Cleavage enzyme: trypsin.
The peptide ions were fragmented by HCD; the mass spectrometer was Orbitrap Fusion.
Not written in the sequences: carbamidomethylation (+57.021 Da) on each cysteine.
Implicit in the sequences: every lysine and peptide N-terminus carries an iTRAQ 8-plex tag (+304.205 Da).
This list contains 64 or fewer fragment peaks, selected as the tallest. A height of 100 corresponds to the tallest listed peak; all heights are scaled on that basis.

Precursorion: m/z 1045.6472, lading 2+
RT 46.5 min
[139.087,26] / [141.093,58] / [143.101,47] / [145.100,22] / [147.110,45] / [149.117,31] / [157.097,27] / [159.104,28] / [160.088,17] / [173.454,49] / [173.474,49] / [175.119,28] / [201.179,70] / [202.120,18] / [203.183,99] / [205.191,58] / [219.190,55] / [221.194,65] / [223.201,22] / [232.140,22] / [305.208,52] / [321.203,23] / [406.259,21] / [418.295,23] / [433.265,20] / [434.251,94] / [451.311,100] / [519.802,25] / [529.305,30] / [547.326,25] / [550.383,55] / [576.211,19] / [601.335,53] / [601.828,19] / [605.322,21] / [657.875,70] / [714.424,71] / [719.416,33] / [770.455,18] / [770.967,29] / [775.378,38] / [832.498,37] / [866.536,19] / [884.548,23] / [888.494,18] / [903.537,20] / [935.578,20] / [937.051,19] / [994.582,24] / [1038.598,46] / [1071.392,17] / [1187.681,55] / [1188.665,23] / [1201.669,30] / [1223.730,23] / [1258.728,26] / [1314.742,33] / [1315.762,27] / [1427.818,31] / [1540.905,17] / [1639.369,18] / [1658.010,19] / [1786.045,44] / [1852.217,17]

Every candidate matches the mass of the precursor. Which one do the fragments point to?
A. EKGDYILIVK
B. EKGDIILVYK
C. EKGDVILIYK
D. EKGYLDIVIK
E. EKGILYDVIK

The answer is EKGDYILIVK, option A. Looking at matched b and y ions, we get 12 for A, 3 for B, 3 for C, 6 for D and 4 for E.

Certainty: confident
Assignments: {"y1": 451.311, "y2": 550.383, "b1": 434.251, "b2": 866.536, "b4": 1038.598, "b5": 1201.669, "b5++": 601.335, "b6": 1314.742, "b6++": 657.875, "b7": 1427.818, "b7++": 714.424, "b8": 1540.905, "b8++": 770.967, "a1": 406.259, "tag ion": 305.208}